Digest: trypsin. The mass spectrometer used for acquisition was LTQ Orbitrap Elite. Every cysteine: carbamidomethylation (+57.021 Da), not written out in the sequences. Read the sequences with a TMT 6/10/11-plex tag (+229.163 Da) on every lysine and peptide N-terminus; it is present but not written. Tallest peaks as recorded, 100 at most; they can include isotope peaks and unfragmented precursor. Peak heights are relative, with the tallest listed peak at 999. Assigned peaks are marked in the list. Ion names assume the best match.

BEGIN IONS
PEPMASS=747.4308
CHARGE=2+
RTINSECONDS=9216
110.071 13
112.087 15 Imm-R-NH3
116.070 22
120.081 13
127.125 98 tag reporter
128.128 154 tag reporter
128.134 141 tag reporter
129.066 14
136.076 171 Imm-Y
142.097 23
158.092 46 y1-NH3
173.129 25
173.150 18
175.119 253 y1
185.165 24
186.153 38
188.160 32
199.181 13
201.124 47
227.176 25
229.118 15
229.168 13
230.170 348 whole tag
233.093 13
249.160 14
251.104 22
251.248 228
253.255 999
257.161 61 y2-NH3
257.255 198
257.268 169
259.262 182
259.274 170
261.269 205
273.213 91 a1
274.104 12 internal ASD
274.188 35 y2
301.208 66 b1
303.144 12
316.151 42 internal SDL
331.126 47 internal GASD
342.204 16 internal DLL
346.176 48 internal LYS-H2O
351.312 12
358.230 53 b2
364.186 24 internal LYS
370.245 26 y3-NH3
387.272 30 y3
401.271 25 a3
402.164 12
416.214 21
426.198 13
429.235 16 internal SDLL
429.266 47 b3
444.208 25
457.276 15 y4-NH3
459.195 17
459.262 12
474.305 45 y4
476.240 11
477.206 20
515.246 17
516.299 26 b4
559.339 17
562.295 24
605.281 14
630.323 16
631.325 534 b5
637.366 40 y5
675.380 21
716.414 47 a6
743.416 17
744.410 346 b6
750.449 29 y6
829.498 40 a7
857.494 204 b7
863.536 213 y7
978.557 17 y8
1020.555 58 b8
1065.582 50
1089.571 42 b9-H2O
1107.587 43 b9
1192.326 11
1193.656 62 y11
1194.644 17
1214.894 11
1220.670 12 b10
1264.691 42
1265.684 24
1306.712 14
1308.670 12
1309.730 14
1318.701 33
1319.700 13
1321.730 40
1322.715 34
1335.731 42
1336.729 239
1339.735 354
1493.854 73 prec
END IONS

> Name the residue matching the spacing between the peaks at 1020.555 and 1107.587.
Spacing 87.032 -> serine (S), residue mass 87.032.

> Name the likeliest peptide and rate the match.
AGASDLLYSLVR
Match confidence: very strong, 99%
Other candidates: none

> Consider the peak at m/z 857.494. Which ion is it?
Peak m/z 857.494 -> b7: the first 7 residues (AGASDLL), charge 1+.